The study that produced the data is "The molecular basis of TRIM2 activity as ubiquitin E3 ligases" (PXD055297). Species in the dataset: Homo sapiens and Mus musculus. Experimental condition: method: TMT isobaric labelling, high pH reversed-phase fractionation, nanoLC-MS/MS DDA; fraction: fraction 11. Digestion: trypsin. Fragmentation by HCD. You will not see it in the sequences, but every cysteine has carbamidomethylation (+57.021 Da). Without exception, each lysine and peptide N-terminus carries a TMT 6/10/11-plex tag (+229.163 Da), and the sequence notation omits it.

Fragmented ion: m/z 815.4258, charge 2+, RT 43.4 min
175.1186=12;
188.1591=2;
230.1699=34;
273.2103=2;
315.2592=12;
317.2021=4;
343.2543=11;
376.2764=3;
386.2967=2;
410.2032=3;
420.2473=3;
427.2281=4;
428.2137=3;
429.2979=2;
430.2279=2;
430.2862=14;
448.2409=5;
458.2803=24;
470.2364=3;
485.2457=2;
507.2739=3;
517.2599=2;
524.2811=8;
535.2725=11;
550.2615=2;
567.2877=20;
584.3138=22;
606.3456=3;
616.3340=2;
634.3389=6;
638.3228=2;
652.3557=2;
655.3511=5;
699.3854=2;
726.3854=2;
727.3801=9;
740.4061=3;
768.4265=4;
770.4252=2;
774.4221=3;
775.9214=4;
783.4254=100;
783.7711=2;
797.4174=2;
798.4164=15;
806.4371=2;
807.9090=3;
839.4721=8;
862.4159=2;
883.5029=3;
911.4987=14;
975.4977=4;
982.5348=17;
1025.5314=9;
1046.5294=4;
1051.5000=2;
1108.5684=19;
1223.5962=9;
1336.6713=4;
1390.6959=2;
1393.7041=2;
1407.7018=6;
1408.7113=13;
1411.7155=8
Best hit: LDM[Oxidation]GEALAPPSQR
Conf.: very high
Modifications: oxidation on M3; Calculated mass: 1628.8395 Da; Precursor error: -1.5 ppm; Cleavages seen: 8 of 12; Taxon: Mus musculus
Assignments: 175.1186 = y1 | 584.3138 = y5 | 655.3511 = y6 | 839.4721 = y8 | 1025.5314 = y10 | 343.2543 = b1 | 458.2803 = b2 | 862.4159 = b6 | 975.4977 = b7 | 1046.5294 = b8 | 470.2364 = y4-NH3 | 567.2877 = y5-NH3 | 638.3228 = y6-NH3 | 1108.5684 = y11-CH4SO | 1223.5962 = y12-CH4SO | 727.3801 = b5-CH4SO | 798.4164 = b6-CH4SO | 911.4987 = b7-CH4SO | 982.5348 = b8-CH4SO | 315.2592 = a1 | 430.2862 = a2 | 783.4254 = precursor-CH4SO++ | 410.2032 = int PPSQ | 230.1699 = whole tag